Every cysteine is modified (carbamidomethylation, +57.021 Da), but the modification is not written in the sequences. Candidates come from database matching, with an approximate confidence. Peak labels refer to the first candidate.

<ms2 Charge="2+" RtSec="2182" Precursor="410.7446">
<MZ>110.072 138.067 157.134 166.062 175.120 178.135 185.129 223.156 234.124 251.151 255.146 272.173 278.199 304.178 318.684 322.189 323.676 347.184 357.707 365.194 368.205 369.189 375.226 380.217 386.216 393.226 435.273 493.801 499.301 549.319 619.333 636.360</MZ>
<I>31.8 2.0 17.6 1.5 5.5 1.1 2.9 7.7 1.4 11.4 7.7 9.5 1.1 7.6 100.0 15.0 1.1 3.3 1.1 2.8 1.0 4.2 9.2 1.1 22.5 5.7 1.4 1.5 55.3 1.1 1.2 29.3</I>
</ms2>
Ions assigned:
175.120 y1 +R
272.173 y2 +P
386.216 y3 +N
499.301 y4 +L
636.360 y5 +H
318.684 y5++
375.226 y6++ +L
185.129 b2 +AL
322.189 b3 +H
435.273 b4 +L
549.319 b5 +N
255.146 y2-NH3
368.205 y3-H2O
369.189 y3-NH3
619.333 y5-NH3
304.178 b3-H2O
157.134 a2
223.156 int(LH-CO)
251.151 int(LH)
365.194 int(HLN)
110.072 imm(H)
Putative IDs:
1. ALHLNPR: 70%
2. ALHINPR: 25%

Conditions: The biological source of the sample is Homo sapiens. For these spectra the fragmentation method was HCD.